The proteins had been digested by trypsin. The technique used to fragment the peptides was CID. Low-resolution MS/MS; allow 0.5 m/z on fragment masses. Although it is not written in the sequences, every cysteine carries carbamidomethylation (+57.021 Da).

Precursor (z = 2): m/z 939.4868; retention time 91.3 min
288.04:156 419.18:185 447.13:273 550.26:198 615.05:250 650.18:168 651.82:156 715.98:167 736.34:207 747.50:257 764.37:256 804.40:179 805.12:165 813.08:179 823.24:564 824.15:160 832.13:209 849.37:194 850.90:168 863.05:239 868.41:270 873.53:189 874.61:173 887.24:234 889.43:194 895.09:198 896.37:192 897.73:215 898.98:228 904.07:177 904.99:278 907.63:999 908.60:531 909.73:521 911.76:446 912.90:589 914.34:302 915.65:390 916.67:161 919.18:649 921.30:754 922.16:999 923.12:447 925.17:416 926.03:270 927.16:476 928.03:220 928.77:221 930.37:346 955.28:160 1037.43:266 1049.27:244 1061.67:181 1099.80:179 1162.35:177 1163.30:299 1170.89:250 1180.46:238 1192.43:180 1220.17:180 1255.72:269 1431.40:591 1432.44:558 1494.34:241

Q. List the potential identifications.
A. NM[Oxidation]ANPTALLLSSVMMLR (0.99)

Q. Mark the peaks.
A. 288.04 = y2+; 419.18 = y3+; 550.26 = y4+; 736.34 = y6+; 823.24 = y7+; 1049.27 = y9+; 1162.35 = y10+; 1431.40 = y13+; 447.13 = b4+; 715.98 = b7+; 1037.43 = b10-H2O+; 930.37 = prec-H2O++; 824.15 = y7+ M+1; 1432.44 = y13+ M+1

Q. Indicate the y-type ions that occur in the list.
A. y2, y3, y4, y6, y7, y9, y10 and y13.

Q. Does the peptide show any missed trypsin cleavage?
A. Zero.

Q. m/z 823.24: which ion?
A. m/z 823.24 is y7+: the last 7 residues (SSVMMLR), charge 1+.